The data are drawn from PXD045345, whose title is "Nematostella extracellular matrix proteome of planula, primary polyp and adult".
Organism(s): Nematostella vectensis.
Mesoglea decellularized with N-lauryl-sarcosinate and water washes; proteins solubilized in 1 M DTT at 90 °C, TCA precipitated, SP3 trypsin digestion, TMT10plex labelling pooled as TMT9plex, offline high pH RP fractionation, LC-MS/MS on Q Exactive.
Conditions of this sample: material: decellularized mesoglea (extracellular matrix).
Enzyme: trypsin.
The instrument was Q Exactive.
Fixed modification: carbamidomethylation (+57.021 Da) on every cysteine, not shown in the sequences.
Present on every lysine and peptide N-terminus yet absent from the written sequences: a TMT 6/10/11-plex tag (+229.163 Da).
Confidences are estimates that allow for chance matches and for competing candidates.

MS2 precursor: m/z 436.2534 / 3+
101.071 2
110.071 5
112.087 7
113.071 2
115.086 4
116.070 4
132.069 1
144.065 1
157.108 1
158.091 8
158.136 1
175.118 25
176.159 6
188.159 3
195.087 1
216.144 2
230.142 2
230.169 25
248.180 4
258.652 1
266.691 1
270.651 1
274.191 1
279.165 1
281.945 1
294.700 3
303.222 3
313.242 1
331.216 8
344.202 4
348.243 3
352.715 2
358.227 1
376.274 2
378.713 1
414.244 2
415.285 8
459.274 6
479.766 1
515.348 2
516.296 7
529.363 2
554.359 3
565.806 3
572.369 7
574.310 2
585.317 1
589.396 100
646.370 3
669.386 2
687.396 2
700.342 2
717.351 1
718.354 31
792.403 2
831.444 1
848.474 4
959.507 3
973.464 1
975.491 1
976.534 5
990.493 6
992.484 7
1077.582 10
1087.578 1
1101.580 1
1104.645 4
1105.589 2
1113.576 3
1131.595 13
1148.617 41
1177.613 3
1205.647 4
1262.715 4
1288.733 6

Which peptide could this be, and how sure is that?
TQGSDGKR (prob. 0.99)

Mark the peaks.
101.071 -> immonium Q, 112.087 -> immonium R-NH3, 157.108 -> y1-H2O, 158.091 -> y1-NH3, 175.118 -> y1, 230.169 -> whole tag, 266.691 -> y2^2, 303.222 -> a1, 331.216 -> b1, 344.202 -> y4-NH3^2, 352.715 -> y4^2, 415.285 -> int. GK, 459.274 -> b2, 479.766 -> y7-H2O^2, 515.348 -> y2-NH3, 516.296 -> b3, 572.369 -> y3-NH3, 585.317 -> b4-H2O, 589.396 -> y3, 687.396 -> y4-NH3, 700.342 -> b5-H2O, 718.354 -> b5, 831.444 -> y6-NH3, 848.474 -> y6, 959.507 -> y7-NH3, 976.534 -> y7

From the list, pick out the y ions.
y1, y2, y3, y4, y6 and y7.